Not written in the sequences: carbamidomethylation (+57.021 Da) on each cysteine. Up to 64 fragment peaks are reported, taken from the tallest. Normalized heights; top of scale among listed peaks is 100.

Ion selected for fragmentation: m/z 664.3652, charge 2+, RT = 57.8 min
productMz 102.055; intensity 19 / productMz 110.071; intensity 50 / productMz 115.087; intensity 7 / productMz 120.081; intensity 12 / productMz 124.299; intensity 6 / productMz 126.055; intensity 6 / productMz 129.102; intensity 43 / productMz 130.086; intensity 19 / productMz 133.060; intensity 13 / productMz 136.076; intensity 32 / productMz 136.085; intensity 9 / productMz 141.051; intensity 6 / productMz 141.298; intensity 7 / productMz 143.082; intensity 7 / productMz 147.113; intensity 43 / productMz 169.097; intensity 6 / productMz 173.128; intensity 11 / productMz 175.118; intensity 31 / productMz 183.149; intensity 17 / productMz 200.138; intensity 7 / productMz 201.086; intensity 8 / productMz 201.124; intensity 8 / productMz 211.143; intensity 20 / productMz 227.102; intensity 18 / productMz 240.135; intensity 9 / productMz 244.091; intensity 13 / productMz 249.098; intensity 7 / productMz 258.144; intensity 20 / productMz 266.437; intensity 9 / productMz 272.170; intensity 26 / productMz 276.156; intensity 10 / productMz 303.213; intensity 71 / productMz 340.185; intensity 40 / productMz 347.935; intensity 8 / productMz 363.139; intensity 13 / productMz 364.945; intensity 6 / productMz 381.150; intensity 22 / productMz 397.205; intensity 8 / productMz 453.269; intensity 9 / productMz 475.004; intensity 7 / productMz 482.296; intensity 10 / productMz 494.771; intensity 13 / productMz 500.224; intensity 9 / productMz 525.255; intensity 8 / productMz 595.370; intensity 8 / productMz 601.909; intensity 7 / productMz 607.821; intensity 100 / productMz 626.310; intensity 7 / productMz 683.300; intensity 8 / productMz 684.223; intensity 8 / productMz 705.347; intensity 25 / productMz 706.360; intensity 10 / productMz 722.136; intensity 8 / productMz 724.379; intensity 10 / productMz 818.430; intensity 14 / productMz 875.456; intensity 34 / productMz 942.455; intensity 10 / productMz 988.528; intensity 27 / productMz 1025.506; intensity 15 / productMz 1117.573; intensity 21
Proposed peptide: LPELGLSEADKR [almost certain, 99%]
PTMs: none
Elemental formula: C57H98N16O20
Calculated monoisotopic mass: 1326.7143 Da
Precursor error: +1.1 ppm
Matched intensity: 52%
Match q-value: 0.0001
Species: Marchantia polymorpha
Interpreted peaks:
productMz 102.055; intensity 19; annotation E immonium / productMz 110.071; intensity 50; annotation none / productMz 115.087; intensity 7; annotation none / productMz 120.081; intensity 12; annotation none / productMz 124.299; intensity 6; annotation none / productMz 126.055; intensity 6; annotation none / productMz 129.102; intensity 43; annotation none / productMz 130.086; intensity 19; annotation none / productMz 133.060; intensity 13; annotation none / productMz 136.076; intensity 32; annotation none / productMz 136.085; intensity 9; annotation none / productMz 141.051; intensity 6; annotation none / productMz 141.298; intensity 7; annotation none / productMz 143.082; intensity 7; annotation none / productMz 147.113; intensity 43; annotation none / productMz 169.097; intensity 6; annotation none / productMz 173.128; intensity 11; annotation internal-LS-CO / productMz 175.118; intensity 31; annotation y1+ / productMz 183.149; intensity 17; annotation a2+ / productMz 200.138; intensity 7; annotation none / productMz 201.086; intensity 8; annotation internal-EA / productMz 201.124; intensity 8; annotation internal-LS / productMz 211.143; intensity 20; annotation b2+ / productMz 227.102; intensity 18; annotation internal-PE / productMz 240.135; intensity 9; annotation internal-GLS-H2O / productMz 244.091; intensity 13; annotation none / productMz 249.098; intensity 7; annotation none / productMz 258.144; intensity 20; annotation internal-GLS / productMz 266.437; intensity 9; annotation none / productMz 272.170; intensity 26; annotation none / productMz 276.156; intensity 10; annotation none / productMz 303.213; intensity 71; annotation y2+ / productMz 340.185; intensity 40; annotation b3+ / productMz 347.935; intensity 8; annotation none / productMz 363.139; intensity 13; annotation none / productMz 364.945; intensity 6; annotation none / productMz 381.150; intensity 22; annotation none / productMz 397.205; intensity 8; annotation internal-PELG / productMz 453.269; intensity 9; annotation b4+ / productMz 475.004; intensity 7; annotation none / productMz 482.296; intensity 10; annotation none / productMz 494.771; intensity 13; annotation y9++ / productMz 500.224; intensity 9; annotation none / productMz 525.255; intensity 8; annotation none / productMz 595.370; intensity 8; annotation none / productMz 601.909; intensity 7; annotation none / productMz 607.821; intensity 100; annotation y11++ / productMz 626.310; intensity 7; annotation none / productMz 683.300; intensity 8; annotation none / productMz 684.223; intensity 8; annotation none / productMz 705.347; intensity 25; annotation y6+ / productMz 706.360; intensity 10; annotation none / productMz 722.136; intensity 8; annotation none / productMz 724.379; intensity 10; annotation none / productMz 818.430; intensity 14; annotation y7+ / productMz 875.456; intensity 34; annotation y8+ / productMz 942.455; intensity 10; annotation none / productMz 988.528; intensity 27; annotation y9+ / productMz 1025.506; intensity 15; annotation b10+ / productMz 1117.573; intensity 21; annotation y10+

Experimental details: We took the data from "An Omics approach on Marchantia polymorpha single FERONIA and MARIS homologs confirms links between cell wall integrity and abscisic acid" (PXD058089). The specimen is from Marchantia polymorpha. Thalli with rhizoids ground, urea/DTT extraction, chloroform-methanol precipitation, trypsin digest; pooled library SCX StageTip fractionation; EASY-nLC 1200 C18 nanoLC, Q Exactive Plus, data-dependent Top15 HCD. Sample conditions: run type: fraction series; material: thallus with rhizoids; pooled conditions: Tak-1, Tak-2, Mpfer-1, Mpmri-1; extract: strong cation exchange fractionation; fraction: SCX fraction 8. The protease here was trypsin. Mass spectrometer Q Exactive Plus, fragmentation HCD.